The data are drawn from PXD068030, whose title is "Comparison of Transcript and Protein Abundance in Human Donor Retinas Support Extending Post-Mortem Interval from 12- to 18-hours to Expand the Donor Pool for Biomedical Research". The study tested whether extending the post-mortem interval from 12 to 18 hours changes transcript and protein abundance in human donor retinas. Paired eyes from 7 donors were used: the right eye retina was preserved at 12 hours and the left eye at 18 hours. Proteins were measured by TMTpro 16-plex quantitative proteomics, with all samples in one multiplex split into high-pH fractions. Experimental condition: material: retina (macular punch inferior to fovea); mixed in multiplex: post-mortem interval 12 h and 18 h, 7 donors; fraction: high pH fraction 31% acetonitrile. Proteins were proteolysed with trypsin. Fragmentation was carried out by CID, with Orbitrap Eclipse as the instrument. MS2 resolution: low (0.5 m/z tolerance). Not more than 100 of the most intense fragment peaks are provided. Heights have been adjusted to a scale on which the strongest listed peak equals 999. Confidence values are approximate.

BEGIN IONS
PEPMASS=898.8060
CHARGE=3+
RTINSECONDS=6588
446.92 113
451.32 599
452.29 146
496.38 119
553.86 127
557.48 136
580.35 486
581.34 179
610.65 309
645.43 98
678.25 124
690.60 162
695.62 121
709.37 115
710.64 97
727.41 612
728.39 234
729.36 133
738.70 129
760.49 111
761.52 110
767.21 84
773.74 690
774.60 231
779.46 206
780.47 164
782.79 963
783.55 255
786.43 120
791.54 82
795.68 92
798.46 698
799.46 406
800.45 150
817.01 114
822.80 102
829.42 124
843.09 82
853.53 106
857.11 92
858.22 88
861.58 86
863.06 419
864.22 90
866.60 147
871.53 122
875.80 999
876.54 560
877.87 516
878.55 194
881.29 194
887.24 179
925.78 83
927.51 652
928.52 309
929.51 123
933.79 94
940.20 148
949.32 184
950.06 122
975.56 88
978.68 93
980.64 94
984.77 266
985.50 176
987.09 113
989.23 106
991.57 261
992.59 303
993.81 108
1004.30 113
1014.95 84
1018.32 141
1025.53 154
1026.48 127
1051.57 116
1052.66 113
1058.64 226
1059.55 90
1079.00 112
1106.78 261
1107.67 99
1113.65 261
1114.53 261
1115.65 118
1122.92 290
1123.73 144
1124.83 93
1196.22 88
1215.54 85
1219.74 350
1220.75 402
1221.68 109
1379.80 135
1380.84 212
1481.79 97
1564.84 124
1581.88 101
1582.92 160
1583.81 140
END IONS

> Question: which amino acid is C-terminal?
K, that is, lysine.

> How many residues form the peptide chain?
It contains 17 residues.

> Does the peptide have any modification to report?
Yes - a TMTpro tag on the N-terminus, carbamidomethylation on C9, oxidation on M15 and a TMTpro tag on K17.

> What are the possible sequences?
[TMTpro]-VIFDIVDLC[Carbamidomethyl]TTWEAM[Oxidation]EK[TMTpro]
Reliability: near certain

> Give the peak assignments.
451.32 y1+, 452.29 y1+ isotope, 557.48 y6++, 580.35 y2+, 581.34 y2+ isotope, 610.65 b8++, 690.60 b9++, 709.37 y3-H2O+, 727.41 y3+, 728.39 y3+ isotope, 779.46 b4+, 791.54 b11++, 798.46 y4+, 799.46 y4+ isotope, 927.51 y5+, 928.52 y5+ isotope, 984.77 b14++, 991.57 b6+, 1113.65 y6+, 1219.74 b8+, 1379.80 b9+, 1581.88 b11+

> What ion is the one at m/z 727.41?
Assignment for m/z 727.41: y3+, i.e. the last 3 residues (MEK), charge 1+.

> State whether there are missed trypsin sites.
No missed sites.

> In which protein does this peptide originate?
Aldo-keto reductase family 1 member C3 (AKR1C3, P42330), residues 137 to 153.